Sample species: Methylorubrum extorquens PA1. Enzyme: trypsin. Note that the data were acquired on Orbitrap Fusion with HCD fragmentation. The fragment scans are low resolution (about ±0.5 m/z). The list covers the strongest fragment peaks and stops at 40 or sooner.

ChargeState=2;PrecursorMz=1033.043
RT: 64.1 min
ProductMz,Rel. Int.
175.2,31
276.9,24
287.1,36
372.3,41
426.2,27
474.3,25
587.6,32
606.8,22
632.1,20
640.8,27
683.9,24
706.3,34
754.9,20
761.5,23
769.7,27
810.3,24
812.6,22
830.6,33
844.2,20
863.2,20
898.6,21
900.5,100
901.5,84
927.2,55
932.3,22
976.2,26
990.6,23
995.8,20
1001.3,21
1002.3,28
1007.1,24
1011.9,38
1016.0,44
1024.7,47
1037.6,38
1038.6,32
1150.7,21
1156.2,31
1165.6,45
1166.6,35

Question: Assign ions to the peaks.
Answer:
175.2: y(1)
474.3: y(4)
632.1: b(12)²⁺
769.7: y(14)²⁺
898.6: b(9)-NH3
900.5: y(8)
927.2: y(17)²⁺
1037.6: y(9)
1038.6: y(9) M+1
1150.7: y(10)
1165.6: b(11)
1166.6: b(11) M+1

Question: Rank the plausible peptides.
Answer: VLSLDQSTALHPSELPMAR (confidence 99%)

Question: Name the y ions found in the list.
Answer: y1, y4, y8, y9, y10, y14 and y17.

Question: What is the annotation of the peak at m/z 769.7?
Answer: The peak at m/z 769.7 is assigned to y(14)²⁺, which represents the last 14 residues (QSTALHPSELPMAR), charge 2+.

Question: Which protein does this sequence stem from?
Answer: Cold-shock protein (BK022_25445, A0A1S1NZY6), residues 99 to 117; number of other genes with the same peptide: 1.

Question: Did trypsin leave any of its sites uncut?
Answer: Count: 0.